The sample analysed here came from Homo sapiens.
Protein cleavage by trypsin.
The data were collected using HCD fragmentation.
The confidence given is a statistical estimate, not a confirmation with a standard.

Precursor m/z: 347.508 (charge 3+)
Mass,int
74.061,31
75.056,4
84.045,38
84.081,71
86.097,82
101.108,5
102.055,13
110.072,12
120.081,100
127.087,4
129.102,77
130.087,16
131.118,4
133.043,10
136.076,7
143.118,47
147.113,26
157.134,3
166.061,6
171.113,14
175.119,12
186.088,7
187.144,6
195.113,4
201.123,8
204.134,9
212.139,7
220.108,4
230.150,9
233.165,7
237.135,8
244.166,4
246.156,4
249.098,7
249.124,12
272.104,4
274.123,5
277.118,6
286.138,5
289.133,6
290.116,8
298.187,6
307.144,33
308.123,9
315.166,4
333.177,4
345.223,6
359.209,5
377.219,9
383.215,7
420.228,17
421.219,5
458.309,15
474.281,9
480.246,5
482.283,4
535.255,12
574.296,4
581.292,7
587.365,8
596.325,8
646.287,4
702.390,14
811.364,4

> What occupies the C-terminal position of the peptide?
It is lysine (K).

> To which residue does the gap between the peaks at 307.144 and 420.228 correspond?
Spacing 113.084 -> leucine or isoleucine (L/I), residue mass 113.084.

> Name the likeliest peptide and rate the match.
TKFEN(deam)LC(cam)K
Confidence in the match: very strong, 99%

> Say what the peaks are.
74.061 (y1++) | 84.045 (imm E-H2O) | 84.081 (imm K-NH3) | 86.097 (imm L/I) | 101.108 (imm K) | 102.055 (imm E) | 120.081 (imm F) | 129.102 (y1-H2O) | 130.087 (y1-NH3) | 133.043 (imm C(cam)) | 147.113 (y1) | 212.139 (b2-H2O) | 230.150 (b2) | 289.133 (y2-H2O) | 290.116 (y2-NH3) | 307.144 (y2) | 359.209 (b3-H2O) | 377.219 (b3) | 420.228 (y3) | 535.255 (y4) | 646.287 (y5-H2O) | 811.364 (y6)

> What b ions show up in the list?
b2 and b3.

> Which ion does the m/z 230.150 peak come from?
The ion b2 gives the peak at m/z 230.150; it corresponds to the first 2 residues (TK), charge 1+.

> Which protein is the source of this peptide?
Putative heat shock protein HSP 90-alpha A5 (HSP90AA5P, Q58FG0), residues 251 to 258 (not unique: other genes encoding it, 1).